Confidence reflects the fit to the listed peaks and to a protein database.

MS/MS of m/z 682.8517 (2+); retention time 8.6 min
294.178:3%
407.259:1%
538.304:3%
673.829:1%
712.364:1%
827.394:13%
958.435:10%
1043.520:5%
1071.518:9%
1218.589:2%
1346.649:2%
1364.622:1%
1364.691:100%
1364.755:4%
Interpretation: [+57.0215]-RLQQEDMIFK
Probability: 0.55
Competing matches: RLQQE[+57.0215]DMIFK 0.05
Annotated peaks under the best match: y2 = 294.178, y3 = 407.259, y4 = 538.304, b5 = 712.364, b6 = 827.394, b7 = 958.435, a8 = 1043.520, b8 = 1071.518, b9 = 1218.589, parent = 1364.691

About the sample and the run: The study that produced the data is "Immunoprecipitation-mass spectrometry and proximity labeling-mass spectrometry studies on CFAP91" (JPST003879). This one is from Mus musculus. Conditions of this sample: method: nanoLC-MS/MS, timsTOF Pro. The proteins were cleaved with trypsin.